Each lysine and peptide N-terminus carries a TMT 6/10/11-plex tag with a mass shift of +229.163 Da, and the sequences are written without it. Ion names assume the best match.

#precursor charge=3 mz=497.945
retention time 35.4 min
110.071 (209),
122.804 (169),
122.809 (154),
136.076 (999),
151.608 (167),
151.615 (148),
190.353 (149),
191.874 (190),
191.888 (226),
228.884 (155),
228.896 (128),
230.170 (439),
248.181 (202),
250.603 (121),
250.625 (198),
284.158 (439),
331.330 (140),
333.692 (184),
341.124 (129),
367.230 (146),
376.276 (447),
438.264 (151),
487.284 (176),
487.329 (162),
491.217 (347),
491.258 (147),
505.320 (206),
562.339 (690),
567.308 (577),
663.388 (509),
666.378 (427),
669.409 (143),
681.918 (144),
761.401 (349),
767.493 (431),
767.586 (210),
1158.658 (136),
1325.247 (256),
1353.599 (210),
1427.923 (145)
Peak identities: y1 at 376.276; y2 at 505.320; y3 at 562.339; y4 at 663.388; b1 at 367.230; b2 at 438.264; b3 at 567.308; b3^2+ at 284.158; b4 at 666.378; b4^2+ at 333.692; imm(H) at 110.071; imm(Y) at 136.076; cleaved tag at 230.170
Rank 1: HAEVYTGEK [99%]
Mods: only the fixed ones; Monoisotopic mass: 1490.8135 Da; Intensity explained: 51%; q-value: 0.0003; Observed mass: 1490.813 Da

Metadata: The sample originates from Lacticaseibacillus rhamnosus. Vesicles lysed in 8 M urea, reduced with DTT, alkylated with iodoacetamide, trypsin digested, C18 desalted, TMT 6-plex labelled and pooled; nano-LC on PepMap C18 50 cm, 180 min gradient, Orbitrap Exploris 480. Sample conditions: strain: BS-Pro-8 (KCTC 15876BP); material: bacterial vesicles (extracellular vesicles and cell-derived vesicles, pooled); method: TMT 6-plex, nano-LC C18, Orbitrap Exploris 480; tmt channels: extracellular vesicles and cell-derived vesicles. The digest was prepared with trypsin. Frag. method: HCD.